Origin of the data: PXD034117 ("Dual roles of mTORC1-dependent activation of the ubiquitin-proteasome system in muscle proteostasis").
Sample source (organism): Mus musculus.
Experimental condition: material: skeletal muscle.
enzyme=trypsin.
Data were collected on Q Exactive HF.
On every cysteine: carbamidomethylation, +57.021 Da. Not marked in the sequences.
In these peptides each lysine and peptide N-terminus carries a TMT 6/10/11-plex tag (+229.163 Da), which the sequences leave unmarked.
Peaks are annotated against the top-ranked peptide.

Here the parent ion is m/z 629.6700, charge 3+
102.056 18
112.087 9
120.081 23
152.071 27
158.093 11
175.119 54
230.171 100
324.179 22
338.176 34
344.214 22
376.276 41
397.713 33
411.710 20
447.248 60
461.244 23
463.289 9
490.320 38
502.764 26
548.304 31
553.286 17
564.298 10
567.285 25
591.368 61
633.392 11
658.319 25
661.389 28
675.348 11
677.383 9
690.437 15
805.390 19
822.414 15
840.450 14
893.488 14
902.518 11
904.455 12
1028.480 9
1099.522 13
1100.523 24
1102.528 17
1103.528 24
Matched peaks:
376.276 y1 +K
490.320 y2 +N
591.368 y3 +T
690.437 y4 +V
675.348 b3 +RCE
338.176 b3++
822.414 b4 +F
411.710 b4++
461.244 b5++ +V
902.518 y6-CH4SO
658.319 b3-NH3
805.390 b4-NH3
904.455 b5-NH3
102.056 Imm-E
112.087 Imm-R-NH3
120.081 Imm-F
230.171 cleaved tag
Proposed sequence: RCEFVM[+15.9949]EVTNK
Posterior probability: 99%
Other contenders: none found
Modified residues: oxidation on M6
Molecular formula: C75[13C]8H137N19[15N]2O24S2
Calculated monoisotopic mass: 1885.9796 Da
Precursor mass error: +4.5 ppm
Share of listed intensity explained: 48%
Bond coverage: 7 of 10
Protein: UTP--glucose-1-phosphate uridylyltransferase (Ugp2, Q91ZJ5)
Neutral mass: 1885.988 Da
Residues the ladder does not order: R1-E3, M6-E7